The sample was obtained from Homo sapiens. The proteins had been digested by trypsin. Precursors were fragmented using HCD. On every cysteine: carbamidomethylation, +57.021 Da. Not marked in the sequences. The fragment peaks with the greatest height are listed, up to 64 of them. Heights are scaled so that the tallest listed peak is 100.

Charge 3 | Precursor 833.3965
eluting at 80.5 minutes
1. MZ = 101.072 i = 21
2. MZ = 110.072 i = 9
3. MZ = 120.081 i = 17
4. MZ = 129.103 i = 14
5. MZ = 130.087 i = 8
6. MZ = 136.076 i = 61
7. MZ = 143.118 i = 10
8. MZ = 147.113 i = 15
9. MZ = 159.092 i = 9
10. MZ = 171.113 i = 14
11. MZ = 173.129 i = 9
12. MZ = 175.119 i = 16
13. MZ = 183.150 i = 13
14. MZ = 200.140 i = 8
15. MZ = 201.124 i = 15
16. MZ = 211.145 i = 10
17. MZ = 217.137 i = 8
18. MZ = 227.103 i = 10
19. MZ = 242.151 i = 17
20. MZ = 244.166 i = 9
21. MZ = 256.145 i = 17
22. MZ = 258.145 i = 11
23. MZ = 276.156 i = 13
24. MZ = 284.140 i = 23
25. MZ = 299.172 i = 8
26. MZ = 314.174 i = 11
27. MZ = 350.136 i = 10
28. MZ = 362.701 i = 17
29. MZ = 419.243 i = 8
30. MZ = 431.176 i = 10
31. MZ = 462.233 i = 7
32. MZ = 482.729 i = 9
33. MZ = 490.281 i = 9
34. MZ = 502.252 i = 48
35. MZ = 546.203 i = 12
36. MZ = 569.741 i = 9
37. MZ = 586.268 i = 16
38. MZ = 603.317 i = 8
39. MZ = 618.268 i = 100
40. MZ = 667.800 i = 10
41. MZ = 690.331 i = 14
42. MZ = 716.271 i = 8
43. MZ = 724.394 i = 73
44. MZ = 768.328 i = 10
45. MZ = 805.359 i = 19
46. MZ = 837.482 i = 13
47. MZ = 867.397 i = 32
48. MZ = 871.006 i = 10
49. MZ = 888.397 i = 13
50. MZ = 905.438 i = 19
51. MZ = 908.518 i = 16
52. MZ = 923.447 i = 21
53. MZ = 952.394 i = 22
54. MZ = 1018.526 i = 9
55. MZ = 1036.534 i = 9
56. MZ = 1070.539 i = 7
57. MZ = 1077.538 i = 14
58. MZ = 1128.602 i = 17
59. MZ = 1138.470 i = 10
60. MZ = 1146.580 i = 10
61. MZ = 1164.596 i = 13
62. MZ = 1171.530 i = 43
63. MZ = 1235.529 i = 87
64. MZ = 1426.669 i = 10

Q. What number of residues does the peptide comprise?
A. Number of residues: 23.

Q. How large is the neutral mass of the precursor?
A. Subtract 1.00728 from the m/z and multiply the result by 3: 2497.168 Da.

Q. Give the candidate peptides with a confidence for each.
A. LSLGTGSSYGLQVPWM(ox)DSTPEEK
P(correct): 0.99

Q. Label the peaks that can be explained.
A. immonium Q (101.072), y1-18 (129.103), y1-17 (130.087), immonium Y (136.076), int. LG-28 (143.118), y1 (147.113), immonium W (159.092), int. LG (171.113), a2 (173.129), b2 (201.124), int. PE (227.103), int. LQ (242.151), int. PW-28 (256.145), y2-18 (258.145), y2 (276.156), int. PW (284.140), int. GLQ (299.172), int. PWM(ox) (431.176), int. YGLQ (462.233), y4 (502.252), int. PWM(ox)D (546.203), y9^2 (569.741), y5-17 (586.268), y10^2 (618.268), y11^2 (667.800), y6 (690.331), y7 (805.359), y8-64 (888.397), b10-18 (905.438), b10 (923.447), y8 (952.394), b11-18 (1018.526), b11 (1036.534), y9 (1138.470), b12-18 (1146.580), b12 (1164.596), y10-64 (1171.530), y10 (1235.529)

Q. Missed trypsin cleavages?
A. No.

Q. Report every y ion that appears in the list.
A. y1, y2, y4, y6, y7, y8, y9, y10 and y11.